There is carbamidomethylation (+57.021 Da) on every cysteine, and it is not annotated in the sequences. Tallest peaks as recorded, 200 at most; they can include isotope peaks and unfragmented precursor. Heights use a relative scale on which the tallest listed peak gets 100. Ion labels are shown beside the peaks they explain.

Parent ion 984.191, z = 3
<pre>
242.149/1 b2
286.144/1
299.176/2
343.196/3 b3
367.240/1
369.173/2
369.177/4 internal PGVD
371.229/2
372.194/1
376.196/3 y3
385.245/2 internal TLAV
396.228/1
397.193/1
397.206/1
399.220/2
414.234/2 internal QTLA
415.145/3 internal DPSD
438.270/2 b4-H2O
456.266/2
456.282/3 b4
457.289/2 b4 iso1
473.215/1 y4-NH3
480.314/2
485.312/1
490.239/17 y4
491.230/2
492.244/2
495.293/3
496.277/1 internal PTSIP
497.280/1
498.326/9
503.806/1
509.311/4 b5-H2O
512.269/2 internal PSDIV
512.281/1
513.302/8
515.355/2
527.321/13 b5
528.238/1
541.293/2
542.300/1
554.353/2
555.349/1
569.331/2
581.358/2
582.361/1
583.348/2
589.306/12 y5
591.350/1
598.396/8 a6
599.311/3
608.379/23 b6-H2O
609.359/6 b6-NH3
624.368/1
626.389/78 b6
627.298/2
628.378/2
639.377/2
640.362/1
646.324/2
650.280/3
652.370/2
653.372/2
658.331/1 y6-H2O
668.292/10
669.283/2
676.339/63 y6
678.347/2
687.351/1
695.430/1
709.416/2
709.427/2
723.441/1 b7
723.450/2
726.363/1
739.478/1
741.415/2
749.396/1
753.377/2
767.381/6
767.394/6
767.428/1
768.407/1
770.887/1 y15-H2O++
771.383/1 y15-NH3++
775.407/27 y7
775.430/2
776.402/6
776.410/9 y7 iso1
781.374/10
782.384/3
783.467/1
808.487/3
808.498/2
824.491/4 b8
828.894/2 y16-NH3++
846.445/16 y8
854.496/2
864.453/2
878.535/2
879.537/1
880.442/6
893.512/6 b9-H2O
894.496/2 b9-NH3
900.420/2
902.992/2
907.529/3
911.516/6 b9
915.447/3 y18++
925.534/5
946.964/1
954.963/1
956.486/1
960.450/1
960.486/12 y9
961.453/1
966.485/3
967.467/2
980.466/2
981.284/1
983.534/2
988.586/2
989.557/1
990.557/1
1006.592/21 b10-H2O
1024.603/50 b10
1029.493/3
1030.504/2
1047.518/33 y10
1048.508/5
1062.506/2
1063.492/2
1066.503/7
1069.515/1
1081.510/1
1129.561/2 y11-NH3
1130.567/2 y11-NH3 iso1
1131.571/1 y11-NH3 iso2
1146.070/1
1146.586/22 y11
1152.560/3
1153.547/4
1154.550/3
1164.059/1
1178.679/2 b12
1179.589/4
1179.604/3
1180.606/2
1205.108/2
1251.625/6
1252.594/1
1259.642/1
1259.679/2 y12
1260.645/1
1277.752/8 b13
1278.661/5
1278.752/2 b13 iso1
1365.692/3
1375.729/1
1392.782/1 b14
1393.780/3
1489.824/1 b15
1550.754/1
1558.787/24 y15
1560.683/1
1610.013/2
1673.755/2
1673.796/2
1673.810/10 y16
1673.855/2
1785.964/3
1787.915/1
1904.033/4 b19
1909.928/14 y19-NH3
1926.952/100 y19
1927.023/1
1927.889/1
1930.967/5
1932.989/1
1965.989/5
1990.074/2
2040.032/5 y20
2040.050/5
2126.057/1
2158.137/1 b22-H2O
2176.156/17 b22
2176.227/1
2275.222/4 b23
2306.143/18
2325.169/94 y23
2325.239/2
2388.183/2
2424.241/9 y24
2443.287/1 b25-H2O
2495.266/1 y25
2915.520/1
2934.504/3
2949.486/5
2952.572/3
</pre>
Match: LQTLAVPTSIPGVDPSDIVSNAVSVNSNR
Assignment confidence: 99%
PTMs: none
Molecular formula: C126H212N36O45
Share of listed intensity explained: 70%
Backbone bonds with an ion: 24 of 28
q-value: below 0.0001
Protein: LVIVD repeat-containing protein (D1632_05215, A0A3M7LEA9)
Taxon: Chryseobacterium nematophagum
Order taken from the database: L1-Q2, S16-D17, S27-R29

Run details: Sample source (organism): Chryseobacterium nematophagum. Recorded for this sample: material: culture supernatant (secreted proteins); time: overnight culture; extract: TCA precipitation. Digest: trypsin. Instrument of acquisition: timsTOF HT.